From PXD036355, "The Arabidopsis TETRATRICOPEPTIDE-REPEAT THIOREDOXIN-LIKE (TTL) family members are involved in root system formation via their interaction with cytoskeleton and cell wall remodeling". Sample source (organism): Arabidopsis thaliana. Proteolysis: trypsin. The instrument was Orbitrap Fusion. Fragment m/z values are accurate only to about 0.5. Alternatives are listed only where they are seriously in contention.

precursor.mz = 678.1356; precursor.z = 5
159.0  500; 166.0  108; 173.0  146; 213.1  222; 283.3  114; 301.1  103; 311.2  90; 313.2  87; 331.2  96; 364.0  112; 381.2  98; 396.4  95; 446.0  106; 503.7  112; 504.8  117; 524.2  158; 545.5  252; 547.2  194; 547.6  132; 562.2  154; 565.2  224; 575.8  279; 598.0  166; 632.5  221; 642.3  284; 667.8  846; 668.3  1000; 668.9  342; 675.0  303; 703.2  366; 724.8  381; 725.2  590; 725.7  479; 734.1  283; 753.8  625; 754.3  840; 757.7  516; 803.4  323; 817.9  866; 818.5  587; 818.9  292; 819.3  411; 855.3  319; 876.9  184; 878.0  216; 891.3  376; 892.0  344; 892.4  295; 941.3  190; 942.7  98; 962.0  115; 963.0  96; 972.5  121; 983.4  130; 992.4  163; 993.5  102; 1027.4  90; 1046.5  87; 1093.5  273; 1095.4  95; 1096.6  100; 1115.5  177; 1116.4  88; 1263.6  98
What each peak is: 1093.5 -> y9, 1263.6 -> y11, 632.5 -> y11²⁺, 667.8 -> y12²⁺, 754.3 -> y14²⁺, 803.4 -> y15²⁺, 876.9 -> y16²⁺, 213.1 -> b2, 562.2 -> b9²⁺, 725.2 -> b12²⁺, 817.9 -> b13²⁺, 891.3 -> b14²⁺, 941.3 -> b15²⁺, 1027.4 -> b17²⁺, 1095.4 -> a9, 855.3 -> y7 or b7, 992.4 -> y8 or b8
Candidate: DPNEKRDHMVLLE(cam)FVTAAGITHGMDELYK
Assignment confidence: likely, 75%
Precursor neutral mass: 3385.642 Da